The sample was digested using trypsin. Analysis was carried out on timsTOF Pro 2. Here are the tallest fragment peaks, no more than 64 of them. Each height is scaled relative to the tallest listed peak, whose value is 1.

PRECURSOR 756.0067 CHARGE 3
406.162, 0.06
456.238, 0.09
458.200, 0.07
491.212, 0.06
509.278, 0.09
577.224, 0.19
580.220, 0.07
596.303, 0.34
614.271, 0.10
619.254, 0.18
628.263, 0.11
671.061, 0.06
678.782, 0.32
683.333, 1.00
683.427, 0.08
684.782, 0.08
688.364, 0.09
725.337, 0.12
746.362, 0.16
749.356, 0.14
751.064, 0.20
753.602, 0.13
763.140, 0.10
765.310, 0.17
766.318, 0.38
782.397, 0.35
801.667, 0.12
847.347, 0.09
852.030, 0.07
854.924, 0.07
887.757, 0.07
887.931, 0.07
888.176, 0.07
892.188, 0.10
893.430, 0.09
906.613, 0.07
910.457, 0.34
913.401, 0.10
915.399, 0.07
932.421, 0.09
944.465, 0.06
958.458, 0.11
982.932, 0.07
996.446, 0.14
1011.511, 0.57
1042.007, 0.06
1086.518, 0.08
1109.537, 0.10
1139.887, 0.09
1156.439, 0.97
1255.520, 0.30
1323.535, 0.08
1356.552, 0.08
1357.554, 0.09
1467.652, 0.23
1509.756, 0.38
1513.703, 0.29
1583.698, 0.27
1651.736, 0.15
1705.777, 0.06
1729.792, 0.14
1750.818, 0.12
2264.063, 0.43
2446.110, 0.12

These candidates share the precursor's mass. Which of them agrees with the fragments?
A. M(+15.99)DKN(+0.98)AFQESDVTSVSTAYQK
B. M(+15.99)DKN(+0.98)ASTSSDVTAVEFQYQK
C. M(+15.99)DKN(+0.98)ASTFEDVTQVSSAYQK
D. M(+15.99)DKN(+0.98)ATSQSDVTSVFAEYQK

Answer: C
How many b and y ions match? 4 for A, 3 for B, 15 for C and 3 for D.

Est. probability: 0.95
Ion assignments: int(FEDV) 491.21 | y_4 509.28 | b_5 577.22 | y_5 596.30 | b_11-H2O++ 619.25 | b_11++ 628.26 | b_12++ 678.78 | y_6 683.33 | b_7 765.31 | y_7 782.40 | y_8-NH3 893.43 | y_8 910.46 | b_18++ 996.45 | y_9 1011.51 | b_10 1156.44 | b_11 1255.52 | b_12 1356.55 | b_12 isotope 1357.55 | b_14 1583.70